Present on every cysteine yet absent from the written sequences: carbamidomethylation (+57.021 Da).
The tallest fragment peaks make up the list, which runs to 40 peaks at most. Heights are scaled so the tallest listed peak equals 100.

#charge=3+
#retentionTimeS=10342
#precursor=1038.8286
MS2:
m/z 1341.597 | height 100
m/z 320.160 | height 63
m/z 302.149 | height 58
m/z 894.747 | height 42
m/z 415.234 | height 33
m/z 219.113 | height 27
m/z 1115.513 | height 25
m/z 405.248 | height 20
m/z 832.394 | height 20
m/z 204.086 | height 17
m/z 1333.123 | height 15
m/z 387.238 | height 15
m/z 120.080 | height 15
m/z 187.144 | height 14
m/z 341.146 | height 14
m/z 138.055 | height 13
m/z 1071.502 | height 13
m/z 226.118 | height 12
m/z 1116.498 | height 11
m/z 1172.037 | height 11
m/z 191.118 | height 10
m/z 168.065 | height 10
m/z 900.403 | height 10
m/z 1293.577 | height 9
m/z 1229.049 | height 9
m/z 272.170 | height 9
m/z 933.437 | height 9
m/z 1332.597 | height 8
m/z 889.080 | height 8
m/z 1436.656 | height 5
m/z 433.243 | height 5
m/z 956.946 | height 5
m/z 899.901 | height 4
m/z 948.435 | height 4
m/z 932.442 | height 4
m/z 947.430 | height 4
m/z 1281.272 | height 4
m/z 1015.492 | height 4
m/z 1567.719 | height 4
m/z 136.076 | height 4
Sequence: FATIPQDTVTEITSSSPSHPAN[Deamidated]SFYYPR
P(correct): 90%
Other contenders: none close
Calculated mass: 3113.4618 Da
Precursor mass error: +0.7 ppm
Backbone bonds with an ion: 11 of 27
From protein: Spondin-2 (SPON2, Q9BUD6)
Location: 202-229
Neutral mass: 3113.464 Da
Stretches of unproven order: F1-A2, P5-Q6, D7-V9, T10-I12, T13-S16, P17-H19, P20-A21, S23-Y26, P27-R28
Assigned peaks: {"120.080": "immonium F", "136.076": "immonium Y", "191.118": "a(2)", "219.113": "b(2)", "226.118": "internal-PQ", "272.170": "y(2)", "302.149": "b(3)-H2O", "320.160": "b(3)", "341.146": "internal-PQD", "405.248": "a(4)", "415.234": "b(4)-H2O", "433.243": "b(4)", "832.394": "y(6)", "899.901": "y(16)++", "932.442": "y(25)+++", "947.430": "y(7)", "948.435": "y(7) 13C", "1071.502": "y(19)++", "1115.513": "y(9)", "1229.049": "y(22)++", "1332.597": "y(24)-H2O++", "1436.656": "y(12)"}

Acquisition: The sample analysed here came from Homo sapiens. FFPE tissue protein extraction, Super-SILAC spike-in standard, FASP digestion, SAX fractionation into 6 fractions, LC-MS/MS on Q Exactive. Fragmentation used: HCD.